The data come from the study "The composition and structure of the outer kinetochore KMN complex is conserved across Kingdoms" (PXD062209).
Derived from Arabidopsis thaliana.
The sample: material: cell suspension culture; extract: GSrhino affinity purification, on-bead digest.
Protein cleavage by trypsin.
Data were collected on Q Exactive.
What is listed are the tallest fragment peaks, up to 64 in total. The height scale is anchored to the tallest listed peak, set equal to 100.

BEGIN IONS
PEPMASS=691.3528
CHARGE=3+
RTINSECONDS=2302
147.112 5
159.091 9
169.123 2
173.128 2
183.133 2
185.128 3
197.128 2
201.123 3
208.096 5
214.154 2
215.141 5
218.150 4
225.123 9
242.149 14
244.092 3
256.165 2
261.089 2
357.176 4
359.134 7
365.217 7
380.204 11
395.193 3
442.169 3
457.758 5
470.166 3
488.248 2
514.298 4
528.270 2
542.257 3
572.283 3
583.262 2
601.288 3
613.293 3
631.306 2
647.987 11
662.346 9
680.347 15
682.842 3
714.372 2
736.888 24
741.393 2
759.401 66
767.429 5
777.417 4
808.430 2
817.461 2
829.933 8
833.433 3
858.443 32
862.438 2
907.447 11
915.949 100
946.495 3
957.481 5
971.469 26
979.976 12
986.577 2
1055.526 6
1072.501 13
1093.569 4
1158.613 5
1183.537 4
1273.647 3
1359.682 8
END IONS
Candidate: LQDGWLSNGDKVPPAEFAK
Estimated probability: 0.99
Modifications: none; Error: -0.4 ppm; Explained intensity: 77%; Cleavages seen: 14 of 18; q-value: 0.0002; Protein's organism: Arabidopsis thaliana
Annotated peaks:
915.949,y17^2+
759.401,y7
858.443,y16^2+
971.469,b9
736.888,y14^2+
680.347,y13^2+
242.149,b2
979.976,y18^2+
907.447,y17-17^2+
380.204,y7^2+
159.091,immonium W
225.123,b2-17
662.346,y6
829.933,y15^2+
1359.682,y13
359.134,int. DGW
365.217,y3
147.112,y1
1158.613,y11
218.150,y2
357.176,b3
244.092,int. QD
395.193,int. PPAE
201.123,y2-17
542.257,int. PPAEF
613.293,int. PPAEFA
197.128,int. VP
986.577,y9
741.393,y7-18
214.154,a2